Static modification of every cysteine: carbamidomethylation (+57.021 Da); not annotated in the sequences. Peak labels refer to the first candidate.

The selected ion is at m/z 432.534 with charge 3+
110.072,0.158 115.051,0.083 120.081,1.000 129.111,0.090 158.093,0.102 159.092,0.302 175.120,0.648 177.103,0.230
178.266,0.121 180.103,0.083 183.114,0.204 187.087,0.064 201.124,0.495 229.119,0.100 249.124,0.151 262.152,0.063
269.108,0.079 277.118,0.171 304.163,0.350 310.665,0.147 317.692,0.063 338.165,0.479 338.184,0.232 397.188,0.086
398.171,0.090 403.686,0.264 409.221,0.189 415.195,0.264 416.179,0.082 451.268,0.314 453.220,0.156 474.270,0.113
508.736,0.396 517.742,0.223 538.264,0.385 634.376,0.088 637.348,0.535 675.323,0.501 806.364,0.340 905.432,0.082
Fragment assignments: 175.120 (y(1)+ +R), 262.152 (y(2)+ +S), 409.221 (y(3)+ +F), 538.264 (y(4)+ +E), 675.323 (y(5)+ +H), 338.165 (y(5)++), 806.364 (y(6)+ +M), 403.686 (y(6)++), 905.432 (y(7)+ +V), 453.220 (y(7)++), 517.742 (y(8)++ +E), 115.051 (b(2)+ +GG), 158.093 (y(1)-NH3+), 508.736 (y(8)-H2O++), 201.124 (internal EV-CO), 229.119 (internal EV), 249.124 (internal FE-CO), 269.108 (internal MH), 277.118 (internal FE), 110.072 (Imm-H), 120.081 (Imm-F)
Putative IDs:
#1 GGFEVMHEFSR, high
Modified residues: none; Monoisotopic mass: 1294.5765 Da; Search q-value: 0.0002; Protein match: Probable aldehyde dehydrogenase protein (RHE_PF00196, Q2JZ99); Species: Rhizobium etli; Precursor neutral mass: 1294.580 Da; Stretches of unproven order: none

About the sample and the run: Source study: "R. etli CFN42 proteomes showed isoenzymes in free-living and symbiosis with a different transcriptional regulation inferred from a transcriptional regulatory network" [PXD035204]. Taxon: Rhizobium etli CFN 42. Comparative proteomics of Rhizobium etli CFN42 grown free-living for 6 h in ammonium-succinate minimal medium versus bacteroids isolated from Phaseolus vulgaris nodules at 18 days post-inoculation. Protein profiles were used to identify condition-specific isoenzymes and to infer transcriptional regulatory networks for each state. Recorded for this sample: strain: CFN42; material: bacteroids from root nodules; setting: symbiosis with Phaseolus vulgaris; time: 18 days post-inoculation. Proteins were subjected to digestion with trypsin. Spectra were recorded on LTQ using HCD fragmentation.